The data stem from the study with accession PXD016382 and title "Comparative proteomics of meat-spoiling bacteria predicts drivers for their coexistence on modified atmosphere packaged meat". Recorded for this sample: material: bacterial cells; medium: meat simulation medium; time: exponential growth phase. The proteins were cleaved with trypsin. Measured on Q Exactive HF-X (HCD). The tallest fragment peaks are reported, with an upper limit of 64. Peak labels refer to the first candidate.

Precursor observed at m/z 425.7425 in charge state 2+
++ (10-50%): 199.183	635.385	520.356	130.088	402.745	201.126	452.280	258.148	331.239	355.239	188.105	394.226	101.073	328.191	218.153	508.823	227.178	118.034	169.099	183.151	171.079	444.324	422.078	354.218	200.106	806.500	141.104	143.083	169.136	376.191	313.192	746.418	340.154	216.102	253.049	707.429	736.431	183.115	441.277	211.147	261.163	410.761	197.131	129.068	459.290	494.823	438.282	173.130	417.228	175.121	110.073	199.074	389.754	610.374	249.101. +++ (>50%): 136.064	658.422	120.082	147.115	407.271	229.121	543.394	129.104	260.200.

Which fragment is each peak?
y1+ +K: 147.115
y2+ +L: 260.200
y3+ +F: 407.271
y4+ +I: 520.356
y5+ +D: 635.385
y6+ +T: 736.431
b2+ +NT: 216.102
y1-H2O+: 129.104
y1-NH3+: 130.088
b2-NH3+: 199.074
a2+: 188.105
parent-NH3++: 417.228
DIF internal: 376.191
F immonium: 120.082

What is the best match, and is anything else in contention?
NTDIFLK
Reliability: 0.99
Not ruled out: nothing close